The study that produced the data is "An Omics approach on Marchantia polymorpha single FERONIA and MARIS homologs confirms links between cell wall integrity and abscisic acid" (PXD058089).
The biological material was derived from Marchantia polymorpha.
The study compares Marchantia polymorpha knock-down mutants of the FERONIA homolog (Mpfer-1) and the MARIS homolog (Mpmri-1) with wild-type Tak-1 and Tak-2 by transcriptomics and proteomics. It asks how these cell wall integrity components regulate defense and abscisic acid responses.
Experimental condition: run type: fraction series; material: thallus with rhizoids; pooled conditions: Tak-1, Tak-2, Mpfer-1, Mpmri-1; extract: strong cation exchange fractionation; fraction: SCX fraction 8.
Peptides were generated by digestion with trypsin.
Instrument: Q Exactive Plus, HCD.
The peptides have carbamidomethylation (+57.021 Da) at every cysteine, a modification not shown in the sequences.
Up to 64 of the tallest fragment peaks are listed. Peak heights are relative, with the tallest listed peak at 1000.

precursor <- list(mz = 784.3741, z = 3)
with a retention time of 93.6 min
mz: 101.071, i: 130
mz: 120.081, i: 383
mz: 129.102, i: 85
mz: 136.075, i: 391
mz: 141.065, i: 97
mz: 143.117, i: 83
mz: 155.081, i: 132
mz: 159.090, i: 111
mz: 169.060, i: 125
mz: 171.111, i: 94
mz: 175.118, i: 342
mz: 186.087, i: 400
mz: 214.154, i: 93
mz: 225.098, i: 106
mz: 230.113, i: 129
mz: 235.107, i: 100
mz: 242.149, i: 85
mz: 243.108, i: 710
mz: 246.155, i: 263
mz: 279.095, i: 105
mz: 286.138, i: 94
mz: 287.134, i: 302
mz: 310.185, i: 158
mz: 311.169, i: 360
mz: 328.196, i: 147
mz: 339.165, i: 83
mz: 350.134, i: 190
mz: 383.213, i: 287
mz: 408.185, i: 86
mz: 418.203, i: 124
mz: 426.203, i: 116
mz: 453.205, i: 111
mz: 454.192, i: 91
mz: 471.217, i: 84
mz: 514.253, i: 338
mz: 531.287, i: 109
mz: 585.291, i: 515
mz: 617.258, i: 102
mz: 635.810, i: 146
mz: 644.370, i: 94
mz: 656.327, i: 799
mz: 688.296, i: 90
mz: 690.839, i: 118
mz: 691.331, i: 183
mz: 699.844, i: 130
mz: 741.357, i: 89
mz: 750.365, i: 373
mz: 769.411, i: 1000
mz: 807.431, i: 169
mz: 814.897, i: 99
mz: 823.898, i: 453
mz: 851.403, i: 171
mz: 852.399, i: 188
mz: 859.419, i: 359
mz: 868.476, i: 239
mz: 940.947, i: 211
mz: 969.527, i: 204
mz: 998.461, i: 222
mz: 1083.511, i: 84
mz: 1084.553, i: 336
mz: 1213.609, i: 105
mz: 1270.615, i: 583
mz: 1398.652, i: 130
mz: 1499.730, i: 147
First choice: ANGLDYAFTQGEDTVLAAMAHR
Estimated confidence: 0.99
Calculated monoisotopic mass: 2350.1012 Da | Share of listed intensity explained: 80% | Cleavages seen: 18 of 21 | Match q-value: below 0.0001 | Protein match: Light-independent protochlorophyllide reductase subunit N (chlN, P26156) | Location: 136-157 | Taxon: Marchantia polymorpha | Measured neutral mass: 2350.100 Da | Stretches of unproven order: A1-N2, G11-E12, A20-H21
Annotation:
m/z 769.411: y7
m/z 656.327: y6
m/z 243.108: b3
m/z 1270.615: y12
m/z 585.291: y5
m/z 823.898: y15^2+
m/z 186.087: b2
m/z 136.075: immonium Y
m/z 120.081: immonium F
m/z 750.365: y14^2+
m/z 859.419: y16^2+
m/z 175.118: y1
m/z 514.253: y4
m/z 1084.553: y10
m/z 287.134: internal TQG
m/z 383.213: y3
m/z 868.476: y8
m/z 998.461: y18^2+
m/z 940.947: y17^2+
m/z 969.527: y9
m/z 350.134: internal DYA
m/z 691.331: y13-NH3^2+
m/z 1499.730: y14
m/z 635.810: y12^2+
m/z 101.071: immonium Q
m/z 699.844: y13^2+
m/z 230.113: internal TQ
m/z 169.060: b2-NH3
m/z 690.839: y13-H2O^2+
m/z 453.205: b5-H2O
m/z 225.098: b3-H2O
m/z 279.095: internal DY
m/z 617.258: b6-NH3
m/z 235.107: internal YA
m/z 814.897: y15-H2O^2+
m/z 171.111: internal GL
m/z 286.138: internal GLD
m/z 454.192: b5-NH3
m/z 688.296: b7-NH3
m/z 741.357: y14-H2O^2+
m/z 471.217: b5
m/z 1083.511: y20^2+
m/z 143.117: internal GL-CO
m/z 339.165: b4-NH3
Apparently also in the isolation window: QIFSSAEQMQNYIYLIGDAR [z=3] - b2 242.149, y2 246.155, y4 418.203, y5 531.287, y6 644.370, y7 807.431